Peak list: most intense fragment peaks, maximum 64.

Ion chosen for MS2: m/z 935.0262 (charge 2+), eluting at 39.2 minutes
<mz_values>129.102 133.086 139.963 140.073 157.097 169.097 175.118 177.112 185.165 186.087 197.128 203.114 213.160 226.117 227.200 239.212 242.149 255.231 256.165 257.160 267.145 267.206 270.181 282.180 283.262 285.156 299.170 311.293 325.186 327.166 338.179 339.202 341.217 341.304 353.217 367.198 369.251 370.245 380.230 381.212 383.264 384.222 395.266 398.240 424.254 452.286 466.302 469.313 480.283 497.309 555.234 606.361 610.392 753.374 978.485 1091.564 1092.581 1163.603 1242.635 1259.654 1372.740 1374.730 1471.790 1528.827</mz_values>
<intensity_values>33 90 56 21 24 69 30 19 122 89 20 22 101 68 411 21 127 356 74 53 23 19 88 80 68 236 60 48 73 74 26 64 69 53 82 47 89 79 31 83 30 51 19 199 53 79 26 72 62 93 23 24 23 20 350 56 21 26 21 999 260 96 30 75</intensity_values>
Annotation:
| m/z | ion |
|---|---|
| 129.102 | int. GV-CO |
| 157.097 | int. GV |
| 169.097 | int. PA |
| 175.118 | y1 |
| 185.165 | a2 |
| 186.087 | int. QG |
| 213.160 | b2 |
| 226.117 | int. PQ |
| 242.149 | int. LQ |
| 270.181 | int. GVL |
| 282.180 | int. LPA |
| 285.156 | int. QGV |
| 299.170 | int. LQG |
| 325.186 | int. PQV |
| 338.179 | y2 |
| 339.202 | int. LPQ |
| 341.217 | b3 |
| 370.245 | a4 |
| 380.230 | b4-H2O |
| 381.212 | b4-NH3 |
| 395.266 | int. LPAL |
| 398.240 | b4 |
| 424.254 | int. PQVV |
| 469.313 | a5 |
| 480.283 | b5-NH3 |
| 497.309 | b5 |
| 555.234 | y4 |
| 606.361 | int. PALPQV |
| 610.392 | b6 |
| 753.374 | y6 |
| 978.485 | y8 |
| 1091.564 | y9 |
| 1242.635 | y11-NH3 |
| 1259.654 | y11 |
| 1372.740 | y12 |
| 1471.790 | y13 |
| 1528.827 | y14 |
Top hit: VLQGVLPALPQVVCNYR, probability 0.99
Chemical formula: C85H141N23O22S | Calculated monoisotopic mass: 1868.0342 Da | Error: +1.9 ppm | Bond coverage: 11 of 16 | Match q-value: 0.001 | Neutral mass: 1868.038 Da

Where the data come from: The sample originates from Homo sapiens. The digestion used trypsin. Instrument: Q Exactive (fragmentation by HCD).